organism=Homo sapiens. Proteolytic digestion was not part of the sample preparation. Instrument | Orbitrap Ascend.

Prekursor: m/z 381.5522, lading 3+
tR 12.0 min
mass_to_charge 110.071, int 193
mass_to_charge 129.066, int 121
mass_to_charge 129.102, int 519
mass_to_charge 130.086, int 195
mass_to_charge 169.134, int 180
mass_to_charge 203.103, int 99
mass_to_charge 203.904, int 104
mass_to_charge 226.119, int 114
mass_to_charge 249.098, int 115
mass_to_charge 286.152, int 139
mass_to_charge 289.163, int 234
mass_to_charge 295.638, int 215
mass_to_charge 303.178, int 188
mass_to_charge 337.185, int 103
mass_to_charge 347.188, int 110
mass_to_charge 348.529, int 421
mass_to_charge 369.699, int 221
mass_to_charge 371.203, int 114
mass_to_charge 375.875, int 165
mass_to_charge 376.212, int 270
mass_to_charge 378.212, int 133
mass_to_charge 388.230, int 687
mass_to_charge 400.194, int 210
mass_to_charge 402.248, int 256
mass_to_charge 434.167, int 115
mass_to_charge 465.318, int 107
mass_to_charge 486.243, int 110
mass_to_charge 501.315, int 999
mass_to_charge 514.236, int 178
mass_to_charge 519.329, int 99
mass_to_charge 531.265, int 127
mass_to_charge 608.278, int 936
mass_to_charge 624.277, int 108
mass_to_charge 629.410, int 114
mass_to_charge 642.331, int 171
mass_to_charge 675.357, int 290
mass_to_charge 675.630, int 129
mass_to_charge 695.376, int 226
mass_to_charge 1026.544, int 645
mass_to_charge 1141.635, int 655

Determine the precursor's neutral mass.
1141.635 Da, from (m/z − 1.00728) × 3.

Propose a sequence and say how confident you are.
RENNKINRV (confidence 0.99)

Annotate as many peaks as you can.
b(2) (286.152), b(6)-NH3(2+) (369.699), y(3)-NH3 (371.203), p-NH3(3+) (375.875), b(6)(2+) (378.212), y(3) (388.230), b(3) (400.194), a(4) (486.243), y(4) (501.315), b(4) (514.236), y(5) (629.410), b(5) (642.331)

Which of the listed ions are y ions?
y3, y4 and y5.

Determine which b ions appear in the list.
b2, b3, b4, b5 and b6.